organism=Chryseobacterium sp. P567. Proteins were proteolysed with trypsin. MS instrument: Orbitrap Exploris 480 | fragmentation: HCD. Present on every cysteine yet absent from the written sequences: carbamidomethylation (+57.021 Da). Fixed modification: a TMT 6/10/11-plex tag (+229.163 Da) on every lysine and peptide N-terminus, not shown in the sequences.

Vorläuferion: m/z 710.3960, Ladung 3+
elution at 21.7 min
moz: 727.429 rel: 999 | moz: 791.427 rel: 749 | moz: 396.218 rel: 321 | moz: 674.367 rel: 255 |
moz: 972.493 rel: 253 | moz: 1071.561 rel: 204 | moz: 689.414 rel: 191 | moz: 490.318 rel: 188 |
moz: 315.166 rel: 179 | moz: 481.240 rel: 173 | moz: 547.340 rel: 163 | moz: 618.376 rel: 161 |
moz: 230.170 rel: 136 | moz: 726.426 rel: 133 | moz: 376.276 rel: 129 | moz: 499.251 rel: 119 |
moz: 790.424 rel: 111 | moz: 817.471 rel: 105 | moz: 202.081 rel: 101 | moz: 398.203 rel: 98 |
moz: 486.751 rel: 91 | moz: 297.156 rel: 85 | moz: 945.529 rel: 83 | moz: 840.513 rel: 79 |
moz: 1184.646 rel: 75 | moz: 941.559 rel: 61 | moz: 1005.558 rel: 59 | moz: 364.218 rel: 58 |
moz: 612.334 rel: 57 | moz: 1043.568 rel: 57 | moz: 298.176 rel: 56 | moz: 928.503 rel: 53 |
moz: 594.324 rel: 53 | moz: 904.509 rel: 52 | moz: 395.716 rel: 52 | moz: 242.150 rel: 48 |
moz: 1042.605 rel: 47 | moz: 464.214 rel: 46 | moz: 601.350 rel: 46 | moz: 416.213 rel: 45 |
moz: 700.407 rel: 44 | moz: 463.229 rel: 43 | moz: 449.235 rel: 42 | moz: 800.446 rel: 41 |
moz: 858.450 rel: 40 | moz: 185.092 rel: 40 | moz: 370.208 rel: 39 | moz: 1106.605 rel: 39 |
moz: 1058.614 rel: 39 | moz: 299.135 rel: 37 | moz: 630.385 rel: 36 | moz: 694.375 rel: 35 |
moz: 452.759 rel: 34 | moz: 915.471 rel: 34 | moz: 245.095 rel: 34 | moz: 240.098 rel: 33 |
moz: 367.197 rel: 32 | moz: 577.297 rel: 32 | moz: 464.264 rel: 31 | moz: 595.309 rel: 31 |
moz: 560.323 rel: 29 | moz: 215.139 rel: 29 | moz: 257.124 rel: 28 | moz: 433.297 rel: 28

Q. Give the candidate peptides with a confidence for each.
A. TQTNPSGGVIQQAQNK
Match confidence: firm
Not ruled out: -

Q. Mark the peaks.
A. 674.367 is b4+, 972.493 is b8+, 1071.561 is b9+, 689.414 is y4+, 490.318 is y2+, 618.376 is y3+, 230.170 is tag ion, 376.276 is y1+, 817.471 is y5+, 202.081 is internal-SGG, 398.203 is internal-PSGGV, 945.529 is y6+, 1184.646 is b10+, 1043.568 is a9+, 928.503 is y6-NH3+, 601.350 is y3-NH3+, 800.446 is y5-NH3+, 858.450 is b6+, 370.208 is internal-IQQ, 1058.614 is y7+, 299.135 is internal-NPS, 915.471 is b7+, 560.323 is b3+

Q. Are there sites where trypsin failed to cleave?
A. No missed sites.

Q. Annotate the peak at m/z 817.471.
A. Ion: y5+. m/z: 817.471. Corresponds to the last 5 residues (QAQNK), charge 1+.

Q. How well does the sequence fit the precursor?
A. Taking 710.3954 as the calculated m/z, the error equals +0.9 ppm.

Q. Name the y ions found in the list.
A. y1, y2, y3, y4, y5, y6 and y7.